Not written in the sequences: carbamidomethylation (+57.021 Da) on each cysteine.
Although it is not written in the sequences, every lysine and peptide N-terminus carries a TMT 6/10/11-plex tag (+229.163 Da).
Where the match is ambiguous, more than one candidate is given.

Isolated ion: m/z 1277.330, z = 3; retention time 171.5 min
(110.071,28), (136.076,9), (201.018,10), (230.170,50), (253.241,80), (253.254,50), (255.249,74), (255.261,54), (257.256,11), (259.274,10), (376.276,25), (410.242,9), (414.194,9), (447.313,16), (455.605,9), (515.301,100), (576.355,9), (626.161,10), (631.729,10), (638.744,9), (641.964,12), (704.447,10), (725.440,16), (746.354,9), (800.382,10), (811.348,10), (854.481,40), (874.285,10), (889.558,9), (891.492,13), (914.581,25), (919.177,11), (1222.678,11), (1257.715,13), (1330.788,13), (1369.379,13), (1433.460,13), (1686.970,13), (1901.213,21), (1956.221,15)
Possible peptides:
#1 IGDPLEPGTLYGPMHSQQGVDLYLQSVEEAK - 90%
Calculated monoisotopic mass: 3828.9650 Da; Explained intensity: 36%; Backbone bonds with an ion: 8 of 30; Protein: aldehyde dehydrogenase (NAD(+)) (MGAL_10B008825, A0A8B6G8I1); Residues: 161-191; Species: Mytilus galloprovincialis; Order not fixed by the main ion series: I1-D3, P4-L5, P7-L10, Y11-Q25, S26-E28
Fragment ions: {"immonium H": 110.07, "immonium Y": 136.08, "cleaved tag": 230.17, "y1+": 376.28, "y2+": 447.31, "b3+": 515.30, "y3+": 576.36, "b5+": 725.44, "b6+": 854.48, "y6+": 891.49, "b10+": 1222.68}

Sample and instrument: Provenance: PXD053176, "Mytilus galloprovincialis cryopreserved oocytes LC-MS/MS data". The sample analysed here came from Mytilus galloprovincialis. Recorded for this sample: material: oocytes; multiplexed conditions: seawater control, DMSO 1.5 M, ethylene glycol 1.5 M, each cryoprotectant with flash freezing or monitored slow freezing; fraction: 5. Proteins were proteolysed with trypsin. The instrument in this experiment was LTQ Orbitrap Elite.